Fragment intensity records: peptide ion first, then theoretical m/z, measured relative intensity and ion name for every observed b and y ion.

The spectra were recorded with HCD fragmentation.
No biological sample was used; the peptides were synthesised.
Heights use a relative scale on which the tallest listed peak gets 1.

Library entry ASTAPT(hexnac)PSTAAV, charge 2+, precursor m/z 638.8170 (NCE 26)
118.086;0.05 y1, 189.123;0.12 y2, 331.161;0.11 b4, 428.214;0.10 b5, 545.293;1.00 y6, 849.420;0.05 y7

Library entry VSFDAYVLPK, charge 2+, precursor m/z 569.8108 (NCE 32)
147.113;0.11 y1, 187.108;0.57 b2, 244.166;1.00 y2, 334.176;0.14 b3, 357.250;0.47 y3, 449.203;0.36 b4, 456.318;0.14 y4, 476.761;0.07 y8(2+), 619.381;0.26 y5, 683.304;0.18 b6,
690.419;0.49 y6, 805.445;0.86 y7, 952.514;0.72 y8, 1039.546;0.85 y9

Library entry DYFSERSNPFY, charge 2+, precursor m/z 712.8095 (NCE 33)
182.081;0.27 y1, 279.098;0.34 b2, 329.150;0.12 y2, 426.202;0.20 y3, 443.190;0.01 b7(2+), 500.212;0.06 b8(2+), 548.738;0.06 b9(2+), 783.378;0.05 y6, 798.342;0.04 b6, 885.374;0.05 b7,
912.421;0.06 y7, 999.417;1.00 b8, 1146.521;0.19 y9, 1243.538;0.05 b10